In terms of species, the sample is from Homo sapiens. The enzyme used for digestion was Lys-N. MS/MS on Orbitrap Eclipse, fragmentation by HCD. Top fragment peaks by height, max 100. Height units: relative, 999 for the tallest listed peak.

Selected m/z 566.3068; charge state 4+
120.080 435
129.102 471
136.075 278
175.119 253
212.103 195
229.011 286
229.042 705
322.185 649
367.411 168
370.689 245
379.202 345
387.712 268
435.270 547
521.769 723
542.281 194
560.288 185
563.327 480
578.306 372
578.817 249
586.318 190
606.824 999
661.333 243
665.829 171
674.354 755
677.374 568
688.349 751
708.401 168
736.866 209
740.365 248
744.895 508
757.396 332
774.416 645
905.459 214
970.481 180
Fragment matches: y1 at 175.12, y2 at 322.19, y3 at 435.27, y4 at 563.33, y5 at 677.37, y6 at 774.42, y6^2 at 387.71, b8 at 905.46, b9^2 at 521.77, b10^2 at 578.31, b11^2 at 606.82, b12^2 at 688.35, b13^2 at 744.90, y6-17 at 757.40, y6-17^2 at 379.20, int PN at 212.10, imm. F at 120.08, imm. Y at 136.08
Peptide call: KEAQTSFLHLGYLPNQLFR, probability 99%
Mods: none
Formula: C105H160N28O28
Explained intensity: 65%
Cleavages seen: 11 of 18
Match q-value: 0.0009
Source protein: ATP-dependent RNA helicase DDX1 (DDX1, Q92499)
Species: Homo sapiens
Measured neutral mass: 2261.198 Da
Peptide ends: one end was not made by the enzyme